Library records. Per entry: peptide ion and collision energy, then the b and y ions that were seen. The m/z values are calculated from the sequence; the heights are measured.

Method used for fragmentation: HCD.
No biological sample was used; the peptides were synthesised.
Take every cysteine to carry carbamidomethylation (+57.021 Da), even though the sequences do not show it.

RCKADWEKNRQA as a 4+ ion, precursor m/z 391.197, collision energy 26
258.639,67 b4^2+
316.153,65 b5^2+
317.139,51 b2
445.234,41 b3
466.241,58 y7^2+
488.258,100 y4
523.754,68 y8^2+
559.273,56 y9^2+
616.353,41 y5
631.298,42 b5
745.395,40 y6

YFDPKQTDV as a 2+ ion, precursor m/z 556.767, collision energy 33
118.086,12 y1
233.113,11 y2
311.139,17 b2
334.161,1 y3
344.187,3 y6^2+
426.166,13 b3
462.219,8 y4
498.227,1 b8^2+
590.314,15 y5
687.367,100 y6
779.372,4 b6
802.394,15 y7
880.420,3 b7
949.463,5 y8
995.447,7 b8